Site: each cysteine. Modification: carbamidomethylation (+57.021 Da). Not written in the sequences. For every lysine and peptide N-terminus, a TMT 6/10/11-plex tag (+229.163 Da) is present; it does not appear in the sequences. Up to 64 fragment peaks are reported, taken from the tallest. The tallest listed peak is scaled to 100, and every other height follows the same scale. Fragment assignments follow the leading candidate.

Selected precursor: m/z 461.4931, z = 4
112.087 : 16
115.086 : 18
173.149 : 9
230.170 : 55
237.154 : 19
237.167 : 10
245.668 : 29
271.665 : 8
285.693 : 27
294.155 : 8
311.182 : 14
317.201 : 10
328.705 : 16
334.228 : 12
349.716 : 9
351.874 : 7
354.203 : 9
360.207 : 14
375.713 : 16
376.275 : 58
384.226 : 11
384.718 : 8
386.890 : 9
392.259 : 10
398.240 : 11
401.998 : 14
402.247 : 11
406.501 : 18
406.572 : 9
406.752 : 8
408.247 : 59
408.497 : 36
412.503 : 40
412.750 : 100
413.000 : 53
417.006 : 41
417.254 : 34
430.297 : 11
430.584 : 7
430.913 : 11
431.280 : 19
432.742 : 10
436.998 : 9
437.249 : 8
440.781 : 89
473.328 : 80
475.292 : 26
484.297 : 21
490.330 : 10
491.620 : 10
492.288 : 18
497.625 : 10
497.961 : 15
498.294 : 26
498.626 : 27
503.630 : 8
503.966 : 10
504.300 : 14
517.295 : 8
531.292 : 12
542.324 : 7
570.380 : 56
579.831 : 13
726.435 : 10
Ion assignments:
y1: 376.275
y2: 473.328
y2++: 237.167
y3: 570.380
y3++: 285.693
y5++: 392.259
y6++: 440.781
b1: 317.201
b2++: 237.154
y7-H3PO4++: 475.292
b3-H3PO4: 542.324
b3-H3PO4++: 271.665
b4-H3PO4++: 349.716
p-H3PO4++++: 436.998
int(PGR): 311.182
imm R-NH3: 112.087
tag ion: 230.170
p-H3PO4++++ iso1: 437.249
Putative IDs:
1. SRS[Phospho]RS[Phospho]PGRPPK [very likely, 95%]
Modifications: phosphorylation on S3 and phosphorylation on S5
Formula: C66[13C]8H131N23[15N]2O25P2
Theoretical neutral mass: 1841.9432 Da
Matched intensity: 37%
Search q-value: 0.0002
Protein's organism: Homo sapiens
Neutral mass: 1841.943 Da

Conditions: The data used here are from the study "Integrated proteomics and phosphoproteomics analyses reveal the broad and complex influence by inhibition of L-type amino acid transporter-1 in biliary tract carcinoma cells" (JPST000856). Species sampled: Homo sapiens. Recorded for this sample: strain: HuCCT1; material: biliary tract cancer cells; extract: IMAC phosphopeptide enrichment. The peptides result from digestion with trypsin. Mass spectrometer: Q Exactive.